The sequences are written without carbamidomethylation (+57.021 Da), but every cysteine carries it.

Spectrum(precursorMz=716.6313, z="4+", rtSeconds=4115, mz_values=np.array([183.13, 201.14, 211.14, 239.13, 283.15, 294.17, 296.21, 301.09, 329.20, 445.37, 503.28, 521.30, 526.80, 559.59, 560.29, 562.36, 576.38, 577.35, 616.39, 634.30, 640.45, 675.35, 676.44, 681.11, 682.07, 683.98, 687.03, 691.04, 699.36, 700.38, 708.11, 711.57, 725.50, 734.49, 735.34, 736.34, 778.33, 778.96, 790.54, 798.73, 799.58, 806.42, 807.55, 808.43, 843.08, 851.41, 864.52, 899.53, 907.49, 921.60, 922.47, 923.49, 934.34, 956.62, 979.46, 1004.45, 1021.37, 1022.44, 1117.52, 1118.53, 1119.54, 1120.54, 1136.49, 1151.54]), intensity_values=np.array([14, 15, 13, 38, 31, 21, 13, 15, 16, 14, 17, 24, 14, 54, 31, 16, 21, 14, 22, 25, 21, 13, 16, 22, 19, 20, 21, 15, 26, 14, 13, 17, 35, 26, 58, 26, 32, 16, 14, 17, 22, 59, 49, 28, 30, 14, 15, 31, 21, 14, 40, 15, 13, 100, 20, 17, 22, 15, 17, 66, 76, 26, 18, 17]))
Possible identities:
#1 DGKPLKDSPNVQTSFLDNTATLNIFK, probability 90%
Mods: none
Monoisotopic mass: 2862.4763 Da
Precursor error: +6.9 ppm
Bond coverage: 13 of 25
Precursor neutral mass: 2862.496 Da
Order not shown by the fragments: D1-K3, P4-N10, F15-L16, D17-N18, N23-I24, F25-K26
What each peak is: 294.17 is y2; 521.30 is y4; 634.30 is y5; 735.34 is y6; 806.42 is y7; 907.49 is y8; 1136.49 is y10; 301.09 is b3; 526.80 is b10²⁺; 1151.54 is b11; 576.38 is b11²⁺; 640.45 is b12²⁺; 691.04 is b13²⁺; 734.49 is b14²⁺; 864.52 is b16²⁺; 1004.45 is y9-NH3; 1118.53 is y10-H2O; 283.15 is b3-H2O; 725.50 is b14-H2O²⁺

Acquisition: The sample material stems from Homo sapiens. Sample conditions: material: skeletal muscle biopsy; clinical group: healthy (no neuromuscular disorder); extract: whole tissue protein lysate, tryptic digest. The protein sample was treated with trypsin for digestion. Tandem mass spectra were obtained on Orbitrap Fusion Lumos by means of HCD fragmentation. MS2 resolution: low (0.5 m/z tolerance).